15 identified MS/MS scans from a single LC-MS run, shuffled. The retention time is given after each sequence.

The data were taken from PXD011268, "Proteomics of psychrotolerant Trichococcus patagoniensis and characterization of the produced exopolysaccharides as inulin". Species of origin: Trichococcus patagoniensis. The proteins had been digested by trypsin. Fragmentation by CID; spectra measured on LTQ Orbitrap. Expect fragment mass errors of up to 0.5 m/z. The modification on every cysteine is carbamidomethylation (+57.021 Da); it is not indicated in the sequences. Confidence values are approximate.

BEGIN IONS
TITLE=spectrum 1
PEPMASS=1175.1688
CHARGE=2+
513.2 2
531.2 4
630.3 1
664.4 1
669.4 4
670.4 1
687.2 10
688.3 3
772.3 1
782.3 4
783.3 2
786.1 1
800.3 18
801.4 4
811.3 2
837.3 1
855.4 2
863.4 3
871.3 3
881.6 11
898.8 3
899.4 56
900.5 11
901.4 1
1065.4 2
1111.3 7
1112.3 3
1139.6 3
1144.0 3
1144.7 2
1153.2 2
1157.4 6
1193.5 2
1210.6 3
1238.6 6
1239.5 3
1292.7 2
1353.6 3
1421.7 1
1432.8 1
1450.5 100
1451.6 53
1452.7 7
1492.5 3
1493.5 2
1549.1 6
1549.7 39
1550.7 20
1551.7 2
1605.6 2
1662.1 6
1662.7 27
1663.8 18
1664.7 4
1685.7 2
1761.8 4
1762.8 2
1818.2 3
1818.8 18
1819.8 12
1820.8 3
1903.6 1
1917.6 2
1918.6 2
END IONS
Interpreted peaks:
513.2  b5-H2O
531.2  b5
669.4  b7-H2O
670.4  b7-H2O 13C
687.2  b7
688.3  b7 13C
782.3  b8-H2O
800.3  b8
801.4  b8 13C
811.3  y7
871.3  a9
881.6  y16^2 or b9-H2O
899.4  b9
900.5  b9 13C
1139.6  y10
1193.5  b12-NH3
1210.6  b12
1238.6  y11
1239.5  y11 13C
1353.6  y12
1450.5  y13
1451.6  y13 13C
1549.7  y14
1550.7  y14 13C
1662.7  y15
1663.8  y15 13C
1685.7  b16
1761.8  y16
1762.8  y16 13C
1818.8  y17
1819.8  y17 13C
Peptide call: KTTTVGVIVPDVTNLFFASLAR - firm
Recorded at 56.8 min

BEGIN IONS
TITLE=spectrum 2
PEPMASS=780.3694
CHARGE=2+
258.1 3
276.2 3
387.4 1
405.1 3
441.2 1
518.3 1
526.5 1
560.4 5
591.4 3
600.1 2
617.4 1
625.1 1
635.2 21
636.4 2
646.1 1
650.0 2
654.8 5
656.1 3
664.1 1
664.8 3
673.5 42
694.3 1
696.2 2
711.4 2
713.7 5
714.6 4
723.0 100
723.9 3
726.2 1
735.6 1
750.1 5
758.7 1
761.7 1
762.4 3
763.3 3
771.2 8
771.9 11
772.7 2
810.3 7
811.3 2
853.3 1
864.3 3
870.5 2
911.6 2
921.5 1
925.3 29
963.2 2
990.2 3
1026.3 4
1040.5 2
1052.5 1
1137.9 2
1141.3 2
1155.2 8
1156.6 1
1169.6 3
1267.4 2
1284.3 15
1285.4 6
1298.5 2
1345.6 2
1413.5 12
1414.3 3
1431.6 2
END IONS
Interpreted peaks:
258.1  y2-H2O
276.2  y2
405.1  y3
560.4  y9^2
635.2  y5
673.5  y11^2
696.2  b6
713.7  y12-H2O^2
723.0  y12^2
750.1  y6
771.2  parent-H2O^2
810.3  b7
811.3  b7 13C
864.3  y7
925.3  b8
963.2  y8
1026.3  b9
1284.3  b11
1285.4  b11 13C
1413.5  b12
1414.3  b12 13C
Peptide call: DVPERVNDTEEEK - firm
Recorded at 12.2 min

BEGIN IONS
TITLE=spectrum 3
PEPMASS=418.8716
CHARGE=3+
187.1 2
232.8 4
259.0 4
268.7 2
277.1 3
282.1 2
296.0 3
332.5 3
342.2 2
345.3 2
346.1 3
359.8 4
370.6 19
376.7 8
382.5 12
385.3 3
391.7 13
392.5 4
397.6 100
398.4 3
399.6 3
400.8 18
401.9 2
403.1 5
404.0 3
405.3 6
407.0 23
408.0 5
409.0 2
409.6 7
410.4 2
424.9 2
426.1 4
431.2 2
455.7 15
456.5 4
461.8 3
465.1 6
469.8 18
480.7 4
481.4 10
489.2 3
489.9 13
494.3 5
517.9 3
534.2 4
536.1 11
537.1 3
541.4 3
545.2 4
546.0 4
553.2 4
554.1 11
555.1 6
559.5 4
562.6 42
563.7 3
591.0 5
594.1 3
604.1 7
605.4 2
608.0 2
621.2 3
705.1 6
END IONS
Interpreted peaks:
277.1  b2
489.9  y8^2
536.1  y5
537.1  y5 13C
554.1  y9^2
Peptide call: M(ox)EQWQGFKGK - firm
Recorded at 19.4 min

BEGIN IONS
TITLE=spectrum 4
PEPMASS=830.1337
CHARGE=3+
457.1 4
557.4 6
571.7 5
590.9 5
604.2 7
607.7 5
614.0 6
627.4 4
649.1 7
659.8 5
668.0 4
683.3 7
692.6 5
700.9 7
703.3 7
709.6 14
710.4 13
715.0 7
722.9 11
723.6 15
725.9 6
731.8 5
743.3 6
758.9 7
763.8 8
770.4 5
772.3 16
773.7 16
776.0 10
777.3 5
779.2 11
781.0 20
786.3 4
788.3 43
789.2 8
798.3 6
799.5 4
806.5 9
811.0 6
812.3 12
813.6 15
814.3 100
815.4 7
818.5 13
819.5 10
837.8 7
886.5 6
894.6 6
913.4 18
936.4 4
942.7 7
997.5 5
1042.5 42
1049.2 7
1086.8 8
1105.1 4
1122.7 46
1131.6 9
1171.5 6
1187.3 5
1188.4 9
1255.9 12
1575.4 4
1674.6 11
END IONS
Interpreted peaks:
604.2  y5
692.6  y12^2
703.3  b6-H2O
723.6  b13^2
779.2  b14-H2O^2
788.3  b14^2
814.3  y7
815.4  y7 13C
837.8  b15^2
886.5  b16^2
913.4  y8
1042.5  y9
1049.2  y19^2
1122.7  y20^2
1171.5  b21^2
1188.4  y21^2
1674.6  b15
Peptide call: LMFTDILGTIKNVEVPISQLEK - firm
Recorded at 56.8 min

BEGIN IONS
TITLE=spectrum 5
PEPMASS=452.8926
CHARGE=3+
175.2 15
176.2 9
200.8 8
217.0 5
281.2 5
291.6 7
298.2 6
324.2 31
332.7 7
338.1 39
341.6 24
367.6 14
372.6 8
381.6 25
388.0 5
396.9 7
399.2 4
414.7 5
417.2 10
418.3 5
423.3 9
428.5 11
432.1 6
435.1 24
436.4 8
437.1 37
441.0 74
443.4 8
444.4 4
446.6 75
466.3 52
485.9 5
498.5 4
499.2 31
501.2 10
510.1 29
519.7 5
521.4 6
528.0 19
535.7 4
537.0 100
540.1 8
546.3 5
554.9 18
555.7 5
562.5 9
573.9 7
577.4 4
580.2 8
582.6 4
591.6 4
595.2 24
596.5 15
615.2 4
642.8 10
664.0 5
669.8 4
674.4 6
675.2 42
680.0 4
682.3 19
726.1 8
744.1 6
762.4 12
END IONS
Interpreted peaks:
175.2  y1
338.1  y2
341.6  y5^2
381.6  b6^2
399.2  b3
446.6  b7^2
466.3  y3
501.2  b8-H2O^2
510.1  b8^2 or b4-H2O
595.2  y4
675.2  b5
682.3  y5
762.4  b6
Peptide call: LREEFSEQYR - firm
Recorded at 18.7 min

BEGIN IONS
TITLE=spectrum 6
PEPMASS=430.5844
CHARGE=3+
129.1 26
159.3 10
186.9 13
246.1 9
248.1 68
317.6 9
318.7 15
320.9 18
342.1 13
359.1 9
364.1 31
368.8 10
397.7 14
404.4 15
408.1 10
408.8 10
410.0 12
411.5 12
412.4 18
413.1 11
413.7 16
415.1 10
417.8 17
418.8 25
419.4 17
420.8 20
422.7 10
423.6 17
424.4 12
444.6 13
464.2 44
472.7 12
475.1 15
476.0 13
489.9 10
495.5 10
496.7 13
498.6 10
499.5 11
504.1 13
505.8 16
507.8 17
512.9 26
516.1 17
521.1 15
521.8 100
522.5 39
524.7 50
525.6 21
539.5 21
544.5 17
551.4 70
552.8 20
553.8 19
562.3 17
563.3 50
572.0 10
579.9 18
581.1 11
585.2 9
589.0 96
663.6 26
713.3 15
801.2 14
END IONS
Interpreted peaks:
129.1  y1-H2O
248.1  y2
364.1  b6^2
413.7  b7^2
464.2  y4
521.8  b9^2
524.7  y9^2
563.3  y5
589.0  y10^2
Peptide call: IKKELDVSETK - firm
Recorded at 11.5 min

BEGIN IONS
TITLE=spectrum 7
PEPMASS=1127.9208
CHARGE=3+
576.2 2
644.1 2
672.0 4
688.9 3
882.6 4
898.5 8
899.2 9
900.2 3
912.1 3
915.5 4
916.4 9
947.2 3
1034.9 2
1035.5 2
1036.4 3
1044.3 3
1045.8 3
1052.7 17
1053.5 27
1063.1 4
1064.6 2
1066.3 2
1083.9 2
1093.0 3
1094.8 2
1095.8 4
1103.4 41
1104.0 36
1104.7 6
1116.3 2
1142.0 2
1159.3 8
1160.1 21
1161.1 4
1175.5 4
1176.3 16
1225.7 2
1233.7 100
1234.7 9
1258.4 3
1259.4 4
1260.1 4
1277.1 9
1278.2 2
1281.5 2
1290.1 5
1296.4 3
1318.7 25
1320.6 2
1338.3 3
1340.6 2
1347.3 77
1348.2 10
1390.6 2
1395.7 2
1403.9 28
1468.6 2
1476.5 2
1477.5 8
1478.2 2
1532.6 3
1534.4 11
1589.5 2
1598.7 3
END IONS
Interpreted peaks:
576.2  b5
882.6  y16^2
916.4  b9
947.2  y17^2
1053.5  y19^2
1103.4  y20^2
1160.1  y21^2
1176.3  b11
1233.7  y22^2
1290.1  y23^2
1318.7  y24^2
1347.3  y25^2
1395.7  y12
1403.9  y26^2
1477.5  y27^2
1534.4  y28^2
1598.7  y29^2
Peptide call: NAENFIGGIFITPDEGPTIVNFPEQHILNGK - firm
Recorded at 52.0 min

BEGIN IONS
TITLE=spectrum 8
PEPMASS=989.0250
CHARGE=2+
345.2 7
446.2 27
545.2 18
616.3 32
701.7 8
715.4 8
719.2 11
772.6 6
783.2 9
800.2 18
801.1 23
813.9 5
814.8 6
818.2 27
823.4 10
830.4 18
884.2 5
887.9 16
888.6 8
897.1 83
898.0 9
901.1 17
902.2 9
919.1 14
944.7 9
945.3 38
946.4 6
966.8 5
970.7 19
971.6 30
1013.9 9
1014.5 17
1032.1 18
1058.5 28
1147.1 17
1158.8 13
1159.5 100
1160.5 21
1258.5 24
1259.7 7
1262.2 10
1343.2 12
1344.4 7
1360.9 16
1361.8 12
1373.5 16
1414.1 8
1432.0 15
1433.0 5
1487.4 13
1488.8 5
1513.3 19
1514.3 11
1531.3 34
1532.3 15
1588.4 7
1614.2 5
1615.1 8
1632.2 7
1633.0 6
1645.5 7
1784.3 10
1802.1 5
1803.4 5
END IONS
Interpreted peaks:
345.2  y3
446.2  y4
545.2  y5
616.3  y6
715.4  y7
719.2  b7
800.2  b8-H2O
801.1  b8-NH3
818.2  b8
823.4  y16^2
830.4  y8
887.9  y17-H2O^2
897.1  y17^2
919.1  b9
945.3  y9
946.4  y9 13C
1014.5  b10-H2O
1058.5  y10
1159.5  y11
1160.5  y11 13C
1258.5  y12
1262.2  b12
1373.5  y13
Peptide call: LAFGTNDVTLDDVAVTGIR - firm
Recorded at 41.8 min

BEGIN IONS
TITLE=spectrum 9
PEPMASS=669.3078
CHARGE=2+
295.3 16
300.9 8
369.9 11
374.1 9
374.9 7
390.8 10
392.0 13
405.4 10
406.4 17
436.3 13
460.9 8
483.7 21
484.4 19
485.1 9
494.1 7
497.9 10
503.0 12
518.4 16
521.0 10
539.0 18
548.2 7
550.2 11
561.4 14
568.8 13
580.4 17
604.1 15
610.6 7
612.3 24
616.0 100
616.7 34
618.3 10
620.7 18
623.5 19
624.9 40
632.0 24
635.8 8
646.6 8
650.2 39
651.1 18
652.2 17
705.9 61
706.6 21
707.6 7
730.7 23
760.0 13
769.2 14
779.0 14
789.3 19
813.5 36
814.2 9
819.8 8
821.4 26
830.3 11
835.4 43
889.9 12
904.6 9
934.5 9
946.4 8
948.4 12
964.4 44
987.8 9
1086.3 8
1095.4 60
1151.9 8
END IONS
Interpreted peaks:
374.1  b3
485.1  b4-H2O
503.0  b4
548.2  y9^2
835.4  y7
946.4  y8-H2O
964.4  y8
1095.4  y9
Peptide call: IEMEEPSNNFK - firm
Recorded at 22.8 min

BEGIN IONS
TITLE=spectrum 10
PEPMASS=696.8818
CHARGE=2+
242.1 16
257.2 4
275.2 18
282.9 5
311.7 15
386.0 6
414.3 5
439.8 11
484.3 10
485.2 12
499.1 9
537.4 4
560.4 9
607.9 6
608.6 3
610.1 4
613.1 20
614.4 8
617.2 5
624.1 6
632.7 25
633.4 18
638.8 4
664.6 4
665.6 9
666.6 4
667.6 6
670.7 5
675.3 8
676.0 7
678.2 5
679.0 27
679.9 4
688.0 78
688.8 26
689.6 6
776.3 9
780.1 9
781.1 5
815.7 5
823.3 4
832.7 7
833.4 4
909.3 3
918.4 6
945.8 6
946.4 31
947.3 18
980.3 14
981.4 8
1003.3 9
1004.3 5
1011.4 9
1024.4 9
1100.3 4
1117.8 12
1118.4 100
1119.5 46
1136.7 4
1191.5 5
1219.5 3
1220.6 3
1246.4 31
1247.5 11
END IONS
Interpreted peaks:
257.2  y2-H2O
275.2  y2
484.3  b4
560.4  y5
613.1  b5
617.2  y6
688.0  parent-H2O^2
776.3  b6
780.1  y7
781.1  y7 13C
833.4  b7
909.3  y8
918.4  a8
946.4  b8
947.3  b8 13C
1003.3  b9
1004.3  b9 13C
1024.4  y9
1100.3  b10-H2O
1118.4  b10
1119.5  b10 13C
1246.4  b11
1247.5  b11 13C
Peptide call: LVRDEYGIGDKK - firm
Recorded at 14.8 min

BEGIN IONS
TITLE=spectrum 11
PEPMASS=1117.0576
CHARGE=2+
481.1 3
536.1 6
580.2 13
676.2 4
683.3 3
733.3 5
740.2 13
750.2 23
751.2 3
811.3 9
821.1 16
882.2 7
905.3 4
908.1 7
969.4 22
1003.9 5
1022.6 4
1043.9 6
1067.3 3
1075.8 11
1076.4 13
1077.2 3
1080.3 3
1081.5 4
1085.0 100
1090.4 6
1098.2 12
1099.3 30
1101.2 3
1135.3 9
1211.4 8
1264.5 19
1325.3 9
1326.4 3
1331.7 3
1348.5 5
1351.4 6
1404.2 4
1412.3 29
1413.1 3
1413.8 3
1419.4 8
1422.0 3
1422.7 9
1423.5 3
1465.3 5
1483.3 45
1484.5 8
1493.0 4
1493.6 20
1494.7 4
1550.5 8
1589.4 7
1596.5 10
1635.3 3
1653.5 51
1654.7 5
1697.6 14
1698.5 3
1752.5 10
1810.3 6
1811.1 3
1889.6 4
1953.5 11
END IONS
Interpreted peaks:
481.1  b5
536.1  y4
580.2  b6
683.3  y5
740.2  y6
750.2  b8
751.2  b8 13C
811.3  y7
821.1  b9
882.2  y8
908.1  b10
969.4  y9
1080.3  y10-H2O
1098.2  y10
1135.3  b12
1211.4  y11
1264.5  b13
1325.3  y12
1326.4  y12 13C
1351.4  b14
1412.3  y13
1413.1  y13 13C
1422.7  b15
1423.5  b15 13C
1483.3  y14
1484.5  y14 13C
1493.6  b16
1494.7  b16 13C
1550.5  b17
1596.5  y15
1653.5  y16
1654.7  y16 13C
1697.6  b18
1698.5  b18 13C
1752.5  y17
1953.5  y19
Peptide call: AHASNVGIASNLESAAGFLM(ox)EK - firm
Recorded at 40.5 min

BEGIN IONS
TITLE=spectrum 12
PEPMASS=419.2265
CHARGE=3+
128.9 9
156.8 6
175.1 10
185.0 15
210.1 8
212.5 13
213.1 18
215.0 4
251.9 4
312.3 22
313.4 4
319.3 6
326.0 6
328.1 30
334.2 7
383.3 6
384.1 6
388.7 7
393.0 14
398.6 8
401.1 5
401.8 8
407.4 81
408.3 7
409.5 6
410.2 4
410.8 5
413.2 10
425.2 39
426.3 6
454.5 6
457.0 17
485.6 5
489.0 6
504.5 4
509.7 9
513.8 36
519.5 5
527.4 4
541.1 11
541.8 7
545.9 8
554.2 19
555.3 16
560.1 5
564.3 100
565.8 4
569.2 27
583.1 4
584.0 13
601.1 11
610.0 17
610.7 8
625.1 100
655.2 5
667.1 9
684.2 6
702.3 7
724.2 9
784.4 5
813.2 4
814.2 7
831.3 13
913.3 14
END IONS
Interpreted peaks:
175.1  y1
213.1  b2-NH3 or y3^2
312.3  y2
328.1  y5^2
393.0  y6^2
407.4  b7-H2O^2 or y3-H2O
413.2  parent-H2O^3
425.2  y3
426.3  y3 13C
457.0  y7^2
513.8  y8^2
541.1  b9^2
554.2  y4
564.3  y9^2
601.1  b5
655.2  y5
702.3  b6
784.4  y6
831.3  b7
913.3  y7
Peptide call: KTLEETELHR - firm
Recorded at 13.7 min

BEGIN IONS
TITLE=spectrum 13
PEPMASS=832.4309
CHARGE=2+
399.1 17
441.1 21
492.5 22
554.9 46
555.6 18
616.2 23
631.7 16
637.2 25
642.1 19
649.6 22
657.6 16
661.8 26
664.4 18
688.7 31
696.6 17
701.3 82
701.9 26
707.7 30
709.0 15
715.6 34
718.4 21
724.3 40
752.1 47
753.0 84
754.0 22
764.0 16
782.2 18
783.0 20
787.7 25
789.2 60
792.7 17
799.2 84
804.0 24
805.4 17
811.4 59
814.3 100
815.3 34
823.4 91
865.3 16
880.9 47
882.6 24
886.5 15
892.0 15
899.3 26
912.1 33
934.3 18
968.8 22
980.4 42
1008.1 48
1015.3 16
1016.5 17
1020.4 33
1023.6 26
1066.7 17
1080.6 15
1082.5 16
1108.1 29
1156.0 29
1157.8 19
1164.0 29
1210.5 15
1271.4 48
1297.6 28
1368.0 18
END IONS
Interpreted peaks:
752.1  b8
753.0  y13^2
782.2  y6-NH3
799.2  y6
823.4  parent-H2O^2
865.3  b9
912.1  y7
980.4  b10
1210.5  y10
1271.4  b12
1297.6  y11
Peptide call: ASHASANLIDQYFVK - firm
Recorded at 35.9 min

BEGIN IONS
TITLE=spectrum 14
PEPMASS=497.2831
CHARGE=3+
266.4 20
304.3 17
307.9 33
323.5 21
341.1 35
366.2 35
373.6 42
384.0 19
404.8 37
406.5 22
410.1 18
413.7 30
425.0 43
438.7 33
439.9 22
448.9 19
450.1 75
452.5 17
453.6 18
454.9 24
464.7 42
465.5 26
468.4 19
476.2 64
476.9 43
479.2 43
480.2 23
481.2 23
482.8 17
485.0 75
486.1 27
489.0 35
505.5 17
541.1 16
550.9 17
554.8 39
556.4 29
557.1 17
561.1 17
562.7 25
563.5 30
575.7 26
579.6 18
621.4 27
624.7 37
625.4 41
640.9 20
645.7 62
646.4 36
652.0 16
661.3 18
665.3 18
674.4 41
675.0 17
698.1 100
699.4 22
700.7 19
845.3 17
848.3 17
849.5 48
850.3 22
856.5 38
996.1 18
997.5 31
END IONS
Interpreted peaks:
413.7  y7^2
425.0  b9^2
450.1  b5 or y12^3
464.7  y8^2
476.2  y4-H2O
556.4  y10^2
624.7  y11^2
674.4  y12^2
849.5  b9
850.3  b9 13C
Peptide call: AAVHAITQGFPLHK - firm
Recorded at 24.2 min

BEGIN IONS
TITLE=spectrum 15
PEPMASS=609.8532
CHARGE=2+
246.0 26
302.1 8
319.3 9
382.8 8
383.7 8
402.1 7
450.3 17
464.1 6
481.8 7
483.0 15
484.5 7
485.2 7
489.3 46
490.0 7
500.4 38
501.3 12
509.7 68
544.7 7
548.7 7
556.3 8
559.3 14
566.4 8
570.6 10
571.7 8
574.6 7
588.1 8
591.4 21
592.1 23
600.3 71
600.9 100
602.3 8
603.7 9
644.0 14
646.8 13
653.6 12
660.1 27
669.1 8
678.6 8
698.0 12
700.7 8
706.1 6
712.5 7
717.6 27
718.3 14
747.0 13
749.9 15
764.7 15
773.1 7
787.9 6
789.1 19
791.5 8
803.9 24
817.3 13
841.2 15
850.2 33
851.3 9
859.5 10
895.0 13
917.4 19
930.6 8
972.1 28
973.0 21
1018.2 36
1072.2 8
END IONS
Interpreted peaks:
246.0  y2
302.1  b3
402.1  a4
509.7  y9^2
559.3  y5
566.4  y10^2
600.9  parent-H2O^2
660.1  b6 or y6
789.1  y7
917.4  y8
1018.2  y9
1072.2  b10
Peptide call: SLTQETSLIVK - firm
Recorded at 28.0 min